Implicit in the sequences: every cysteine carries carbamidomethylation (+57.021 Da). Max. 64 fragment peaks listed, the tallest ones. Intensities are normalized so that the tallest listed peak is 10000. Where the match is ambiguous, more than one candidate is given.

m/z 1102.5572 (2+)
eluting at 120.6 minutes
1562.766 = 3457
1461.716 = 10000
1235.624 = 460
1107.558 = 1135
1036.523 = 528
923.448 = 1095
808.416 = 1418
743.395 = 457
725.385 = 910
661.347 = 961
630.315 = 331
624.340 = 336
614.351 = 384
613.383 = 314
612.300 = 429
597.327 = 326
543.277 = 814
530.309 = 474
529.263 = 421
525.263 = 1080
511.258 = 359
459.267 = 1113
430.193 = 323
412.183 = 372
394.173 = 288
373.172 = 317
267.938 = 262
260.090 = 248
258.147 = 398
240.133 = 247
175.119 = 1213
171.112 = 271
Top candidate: LGLSGDVTPEQALDFMAGQVR
Assignment confidence: confident, 98%
Also possible: none
Modifications: none
Formula: C95H154N26O32S
Theoretical neutral mass: 2203.0943 Da
Error: +2.5 ppm
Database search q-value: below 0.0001
Observed mass: 2203.100 Da
Order not fixed by the main ion series: L1-G2, L3-D6, P9-E10, G18-V20
Interpreted peaks: 1461.72 = y13+ | 1562.77 = y14+ | 808.42 = y7+ | 175.12 = y1+ | 1107.56 = y10+ | 459.27 = y4+ | 923.45 = y8+ | 525.26 = b6-H2O+ | 661.35 = y6+ | 725.39 = b8-H2O+ | 543.28 = b6+ | 1036.52 = y9+ | 530.31 = y5+ | 1235.62 = y11+ | 743.40 = b8+ | 258.15 = int. GLS | 624.34 = b7-H2O+ | 373.17 = int. LSGD | 171.11 = b2+ | 260.09 = int. SGD | 240.13 = int. GLS-H2O

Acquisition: Taxon: Paracoccus denitrificans PD1222. The study asks how marine Proteobacteria assimilate glyoxylate derived from glycolate, and proposes the β-hydroxyaspartate cycle. The proteome of Paracoccus denitrificans grown on glycolate was compared with growth on succinate, with four replicate cultures per carbon source. The sample: strain: PD1222; material: cells; time: mid-exponential phase; extract: SDS lysate, tryptic peptides (SP3). Proteins were subjected to digestion with trypsin. Instrument of acquisition: Q Exactive.